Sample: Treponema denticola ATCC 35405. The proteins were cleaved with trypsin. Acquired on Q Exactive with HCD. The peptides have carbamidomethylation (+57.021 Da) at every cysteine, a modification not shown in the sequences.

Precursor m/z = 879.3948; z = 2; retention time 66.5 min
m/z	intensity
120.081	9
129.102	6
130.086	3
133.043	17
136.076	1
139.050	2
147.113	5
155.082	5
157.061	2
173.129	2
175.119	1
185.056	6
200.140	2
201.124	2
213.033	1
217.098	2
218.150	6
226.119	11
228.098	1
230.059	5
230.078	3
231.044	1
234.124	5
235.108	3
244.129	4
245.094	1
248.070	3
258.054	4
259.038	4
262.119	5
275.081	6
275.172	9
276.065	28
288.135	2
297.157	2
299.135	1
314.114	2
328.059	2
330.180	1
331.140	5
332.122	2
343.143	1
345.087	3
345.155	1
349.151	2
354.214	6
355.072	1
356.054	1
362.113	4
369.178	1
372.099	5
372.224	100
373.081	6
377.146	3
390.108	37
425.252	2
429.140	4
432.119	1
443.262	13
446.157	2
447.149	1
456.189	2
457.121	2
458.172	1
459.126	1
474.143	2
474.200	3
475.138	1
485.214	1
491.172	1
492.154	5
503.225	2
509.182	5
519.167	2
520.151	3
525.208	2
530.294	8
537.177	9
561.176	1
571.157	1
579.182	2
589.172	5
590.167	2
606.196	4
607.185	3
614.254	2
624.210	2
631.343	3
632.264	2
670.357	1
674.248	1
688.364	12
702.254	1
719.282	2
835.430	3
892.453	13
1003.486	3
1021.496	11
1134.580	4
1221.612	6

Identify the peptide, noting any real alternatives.
CDNFSIEGFGTSAPGAK, 0.99

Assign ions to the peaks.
{"120.08": "F immonium", "129.10": "y1-H2O", "130.09": "y1-NH3", "133.04": "a1", "147.11": "y1", "155.08": "int. PG", "200.14": "y2-H2O", "201.12": "y2-NH3", "217.10": "int. FS-H2O", "218.15": "y2", "226.12": "int. APG", "230.08": "int. DN", "234.12": "int. NF-CO", "235.11": "int. FS", "248.07": "a2", "258.05": "b2-H2O", "262.12": "int. NF", "275.17": "y3", "276.07": "b2", "297.16": "int. APGA", "331.14": "int. NFS-H2O", "349.15": "int. NFS", "354.21": "y4-H2O", "362.11": "a3", "372.10": "b3-H2O", "372.22": "y4", "373.08": "b3-NH3", "377.15": "int. DNF", "390.11": "b3", "443.26": "y5", "509.18": "a4", "519.17": "b4-H2O", "520.15": "b4-NH3", "530.29": "y6", "537.18": "b4", "606.20": "b5-H2O", "607.19": "b5-NH3", "624.21": "b5", "631.34": "y7", "670.36": "y8-H2O", "688.36": "y8", "719.28": "b6-H2O", "835.43": "y9", "892.45": "y10", "1003.49": "y11-H2O", "1021.50": "y11", "1134.58": "y12", "1221.61": "y13"}

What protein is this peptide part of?
Transketolase (tkt, Q73N48), residues 640 to 656.

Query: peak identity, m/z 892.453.
That peak, m/z 892.453, is y10: the last 10 residues (GFGTSAPGAK), charge 1+.